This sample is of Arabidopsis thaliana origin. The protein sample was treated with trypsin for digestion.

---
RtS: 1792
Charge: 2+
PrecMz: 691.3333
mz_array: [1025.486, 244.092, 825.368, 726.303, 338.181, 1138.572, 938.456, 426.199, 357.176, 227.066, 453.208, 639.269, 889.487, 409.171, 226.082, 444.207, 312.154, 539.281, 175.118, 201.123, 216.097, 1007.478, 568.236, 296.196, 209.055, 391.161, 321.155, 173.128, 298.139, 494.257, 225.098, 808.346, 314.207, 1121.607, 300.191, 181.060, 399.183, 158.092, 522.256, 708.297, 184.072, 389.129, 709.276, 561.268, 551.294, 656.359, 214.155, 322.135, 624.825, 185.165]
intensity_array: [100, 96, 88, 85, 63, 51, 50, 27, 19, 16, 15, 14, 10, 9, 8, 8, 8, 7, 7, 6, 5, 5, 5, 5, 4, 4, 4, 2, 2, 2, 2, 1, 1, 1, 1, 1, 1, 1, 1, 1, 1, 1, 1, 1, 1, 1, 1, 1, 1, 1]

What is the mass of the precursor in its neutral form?
1380.652 Da, where the mass equals 2 times (m/z − 1.00728).

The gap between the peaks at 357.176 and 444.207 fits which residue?
With a residue mass of 87.032, serine (S) matches the gap of 87.031.

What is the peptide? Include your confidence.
{"DQLSLVSADDYR": 0.99}

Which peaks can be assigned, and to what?
y1-NH3 at 158.092, internal-LS-CO at 173.128, y1 at 175.118, internal-LS at 201.123, a2 at 216.097, b2-H2O at 226.082, b2-NH3 at 227.066, b2 at 244.092, internal-LSL-H2O at 296.196, internal-SLV at 300.191, internal-LSL at 314.207, y2-NH3 at 321.155, y2 at 338.181, b3 at 357.176, internal-SADD at 389.129, b4-H2O at 426.199, b4 at 444.207, y3 at 453.208, b5-H2O at 539.281, y4 at 568.236, y5 at 639.269, b6 at 656.359, y6-H2O at 708.297, y6-NH3 at 709.276, y6 at 726.303, y7-NH3 at 808.346, y7 at 825.368, y8 at 938.456, y9-H2O at 1007.478, y9 at 1025.486, y10 at 1138.572

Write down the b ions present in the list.
b2, b3, b4 and b6.

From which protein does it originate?
Probable alpha,alpha-trehalose-phosphate synthase [UDP-forming] 11 (TPS11, Q9ZV48), residues 8 to 19 (not unique: other genes encoding it, 3).